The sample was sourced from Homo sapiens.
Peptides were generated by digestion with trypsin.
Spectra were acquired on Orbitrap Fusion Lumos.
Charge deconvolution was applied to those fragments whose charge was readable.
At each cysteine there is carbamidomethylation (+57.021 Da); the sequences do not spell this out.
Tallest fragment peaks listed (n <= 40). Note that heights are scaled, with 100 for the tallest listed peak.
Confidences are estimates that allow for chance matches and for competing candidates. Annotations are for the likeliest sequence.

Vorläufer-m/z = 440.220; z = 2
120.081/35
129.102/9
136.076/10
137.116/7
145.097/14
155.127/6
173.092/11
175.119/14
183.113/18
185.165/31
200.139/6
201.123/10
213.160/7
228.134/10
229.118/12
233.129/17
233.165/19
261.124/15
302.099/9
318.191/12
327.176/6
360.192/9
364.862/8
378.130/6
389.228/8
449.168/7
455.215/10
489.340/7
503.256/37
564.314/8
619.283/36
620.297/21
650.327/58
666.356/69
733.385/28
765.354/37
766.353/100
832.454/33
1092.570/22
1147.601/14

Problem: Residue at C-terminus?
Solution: Lysine, symbol K.

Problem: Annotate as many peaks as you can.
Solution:
| m/z | ion |
|---|---|
| 155.127 | y1 |
| 318.191 | y2 |
| 389.228 | y3 |
| 619.283 | y5 |
| 766.353 | y6 |
| 137.116 | y1-H2O |
| 233.165 | a2 |
| 302.099 | int(DDA) |
| 378.130 | int(FDD) |
| 449.168 | int(FDDA) |
| 120.081 | imm(F) |
| 136.076 | imm(Y) |

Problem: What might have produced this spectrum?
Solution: IFDDAYK[Label:13C(6)15N(2)], 99%